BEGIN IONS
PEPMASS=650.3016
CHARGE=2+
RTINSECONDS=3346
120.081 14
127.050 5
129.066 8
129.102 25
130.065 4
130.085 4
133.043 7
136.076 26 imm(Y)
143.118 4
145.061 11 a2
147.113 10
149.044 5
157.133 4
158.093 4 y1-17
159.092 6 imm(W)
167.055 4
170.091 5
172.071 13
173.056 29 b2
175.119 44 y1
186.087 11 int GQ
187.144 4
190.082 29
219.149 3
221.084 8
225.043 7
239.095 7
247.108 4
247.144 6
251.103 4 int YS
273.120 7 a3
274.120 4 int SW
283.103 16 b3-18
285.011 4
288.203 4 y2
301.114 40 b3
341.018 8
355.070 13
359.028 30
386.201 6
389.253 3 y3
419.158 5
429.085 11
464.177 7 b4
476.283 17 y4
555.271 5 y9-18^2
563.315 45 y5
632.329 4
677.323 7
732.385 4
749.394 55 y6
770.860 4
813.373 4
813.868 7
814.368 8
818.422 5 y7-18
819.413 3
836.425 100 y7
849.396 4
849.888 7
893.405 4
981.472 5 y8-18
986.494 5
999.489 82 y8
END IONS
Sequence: DGQYSWSSTLR (confidence 99%)
Modifications: none
Molecular formula: C56H82N16O20
Error: -0.4 ppm
Explained intensity: 62%
Source protein: Ig-like domain-containing protein (A0A8P4KJW5)

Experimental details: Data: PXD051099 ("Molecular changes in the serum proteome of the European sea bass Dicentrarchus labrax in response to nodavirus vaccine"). Source species: Dicentrarchus labrax. Recorded for this sample: material: blood serum. Proteins were digested with trypsin. Instrument: Orbitrap Exploris 480.